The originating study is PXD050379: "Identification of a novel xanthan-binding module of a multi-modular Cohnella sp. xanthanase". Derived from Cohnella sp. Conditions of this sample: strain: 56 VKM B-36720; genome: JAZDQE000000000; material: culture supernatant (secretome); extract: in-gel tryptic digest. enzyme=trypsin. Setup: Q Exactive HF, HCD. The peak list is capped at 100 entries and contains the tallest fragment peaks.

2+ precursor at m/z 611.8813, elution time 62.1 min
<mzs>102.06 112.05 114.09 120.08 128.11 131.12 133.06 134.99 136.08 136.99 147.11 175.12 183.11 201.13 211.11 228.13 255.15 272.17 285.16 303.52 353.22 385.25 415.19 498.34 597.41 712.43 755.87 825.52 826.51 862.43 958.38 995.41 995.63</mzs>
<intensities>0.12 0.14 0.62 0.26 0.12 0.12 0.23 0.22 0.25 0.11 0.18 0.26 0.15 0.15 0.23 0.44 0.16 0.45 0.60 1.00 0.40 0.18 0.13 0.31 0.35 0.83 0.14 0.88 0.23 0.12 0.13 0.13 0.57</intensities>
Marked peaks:
* 175.12 = y1
* 272.17 = y2
* 385.25 = y3
* 498.34 = y4
* 597.41 = y5
* 712.43 = y6
* 825.52 = y7
* 995.63 = y9
* 228.13 = b2
* 285.16 = b3
* 255.15 = y2-NH3
* 211.11 = b2-NH3
ID: LNGLLDVIIPR
Certainty: 99%
Close rivals: none
Mods: none
Elemental formula: C56H99N15O15
Matched intensity: 52%
Backbone bonds with an ion: 9 of 10
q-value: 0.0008
Neutral mass: 1221.748 Da
Order not shown by the fragments: L1-N2